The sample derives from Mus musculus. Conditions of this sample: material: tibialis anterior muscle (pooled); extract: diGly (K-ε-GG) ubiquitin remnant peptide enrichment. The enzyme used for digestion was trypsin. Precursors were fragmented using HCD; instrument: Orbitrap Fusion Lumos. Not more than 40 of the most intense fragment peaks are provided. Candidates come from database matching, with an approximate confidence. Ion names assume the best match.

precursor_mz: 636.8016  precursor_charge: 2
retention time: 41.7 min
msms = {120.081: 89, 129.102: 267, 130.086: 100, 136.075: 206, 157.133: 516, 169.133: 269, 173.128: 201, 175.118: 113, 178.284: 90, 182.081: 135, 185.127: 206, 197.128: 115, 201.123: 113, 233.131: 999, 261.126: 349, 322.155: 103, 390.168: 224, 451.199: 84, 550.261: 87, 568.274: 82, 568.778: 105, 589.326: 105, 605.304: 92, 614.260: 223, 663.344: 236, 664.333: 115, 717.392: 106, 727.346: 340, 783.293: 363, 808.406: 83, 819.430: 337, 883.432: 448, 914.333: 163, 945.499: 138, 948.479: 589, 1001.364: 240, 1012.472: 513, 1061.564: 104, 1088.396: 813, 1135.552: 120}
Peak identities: y1+ = 175.118; y2+ = 322.155; y3+ = 451.199; y4+ = 614.260; y5+ = 727.346; y7+ = 883.432; y8+ = 1012.472; b2+ = 261.126; b3+ = 390.168; y4-CH4SO+ = 550.261; y5-CH4SO+ = 663.344; y6-H2O+ = 808.406; y7-CH4SO+ = 819.430; y8-CH4SO+ = 948.479; y9-CH4SO+ = 1061.564; b2-CH4SO+ = 197.128; a2+ = 233.131; imm(Y) = 136.075
Proposed sequence: M(ox)IEGVLYEM(ox)R
ID confidence: 0.99
Also possible: none in contention
Molecular formula: C54H89N13O18S2; Monoisotopic mass: 1271.5890 Da; Matched intensity: 54%; Backbone bonds with an ion: 7 of 9; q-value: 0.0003; From protein: Myosin-binding protein C, fast-type (Mybpc2, Q5XKE0); Protein positions: 698-707; Species: Mus musculus